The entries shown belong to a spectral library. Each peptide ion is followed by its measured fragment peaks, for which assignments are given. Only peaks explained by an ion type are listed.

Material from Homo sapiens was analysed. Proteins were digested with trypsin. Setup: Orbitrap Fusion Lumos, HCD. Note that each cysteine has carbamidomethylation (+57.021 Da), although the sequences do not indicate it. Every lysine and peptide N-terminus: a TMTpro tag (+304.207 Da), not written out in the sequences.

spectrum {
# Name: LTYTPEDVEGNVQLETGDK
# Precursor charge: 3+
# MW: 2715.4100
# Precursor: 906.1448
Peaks
(783.457 100) "b4"
(724.416 48) "y4"
(1124.579 42) "b7"
(342.129 41) "int(PED)"
(623.369 40) "y3"
(853.458 39) "y5"
(451.320 38) "y1"
(966.542 30) "y6"
(682.410 22) "b3"
(1094.601 20) "y7"
(418.299 17) "b1"
(1223.648 16) "b8"
(566.347 16) "y2"
(1009.552 16) "b6"
(1352.691 14) "b9"
(519.347 12) "b2"
(1077.578 12) "y7-NH3"
(835.448 11) "y5-H2O"
(1523.755 10) "b11"
(765.447 9) "b4-H2O"
(570.240 8) "int(PEDVE)"
(305.214 7) "cleaved tag"
(1623.823 7) "b12 iso1"
(441.198 6) "int(PEDV)"
(1076.590 6) "y7-H2O"
(301.114 6) "int(EGN)"
(1409.712 6) "b10"
(228.134 6) "int(VQ)"
(400.183 5) "int(VEGN)"
(755.462 5) "a4"
(172.071 5) "int(GN)"
(283.103 5) "int(EGN-H2O)"
(227.102 5) "int(PE)"
(271.140 5) "int(GNV)"
(187.107 4) "int(DV-CO)"
(538.799 4) "y7-H2O^2"
(443.177 4) "int(TPED)"
(371.192 4) "int(QLE)"
(229.118 4) "int(VE)"
(1622.817 3) "b12"
(664.399 3) "b3-H2O"
(136.076 3) "Y immonium"
(948.532 3) "y6-H2O"
(214.155 3) "int(QL-CO)"
(242.150 3) "int(QL)"
(1106.568 3) "b7-H2O"
(654.414 3) "a3"
(1364.733 3) "y10"
(627.261 3) "int(PEDVEG)"
(353.182 2) "int(QLE-H2O)"
(1193.671 2) "y8"
(706.405 2) "y4-H2O"
(654.356 2) "y9^2"
(199.107 2) "int(TP)"
(215.102 2) "int(DV)"
(390.304 2) "a1"
(186.123 2) "int(NV-CO)"
(214.118 2) "int(NV)"
(399.198 2) "int(GNVQ)"
(324.119 2) "int(PED-H2O)"
}
Estimated confidence: very high, 99%

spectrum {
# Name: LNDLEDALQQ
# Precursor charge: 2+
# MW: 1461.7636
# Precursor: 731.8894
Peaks
(647.369 100) "b3"
(1004.521 83) "b6"
(1075.558 78) "b7"
(257.124 48) "y2-H2O"
(760.452 45) "b4"
(258.108 36) "y2-NH3"
(889.495 20) "b5"
(147.076 19) "y1"
(1188.641 19) "b8"
(418.299 16) "b1"
(532.342 13) "b2"
(242.150 12) "int(LQ)"
(275.135 11) "y2"
(245.077 9) "int(ED)"
(1047.563 8) "a7"
(227.066 6) "int(ED-H2O)"
(358.161 6) "int(DLE)"
(1160.647 5) "a8"
(305.214 4) "cleaved tag"
(371.192 4) "y3-NH3"
(390.304 3) "a1"
(1316.697 3) "b9"
(986.510 3) "b6-H2O"
(157.133 3) "int(AL-CO)"
(743.425 3) "b4-NH3"
(1057.548 3) "b7-H2O"
(987.497 3) "b6-NH3"
(861.500 2) "a5"
(243.134 2) "int(LE)"
(300.155 2) "int(DAL)"
(1058.535 2) "b7-NH3"
(316.114 2) "int(EDA)"
(225.123 2) "int(LE-H2O)"
(159.076 2) "int(DA-CO)"
(187.071 2) "int(DA)"
(298.103 2) "int(EDA-H2O)"
(185.128 2) "int(AL)"
(473.187 2) "int(DLED)"
(871.486 1) "b5-H2O"
(388.219 1) "y3"
(630.343 1) "b3-NH3"
(1170.628 1) "b8-H2O"
(230.077 1) "int(ND)"
(872.471 1) "b5-NH3"
}
Estimated confidence: very high, 99%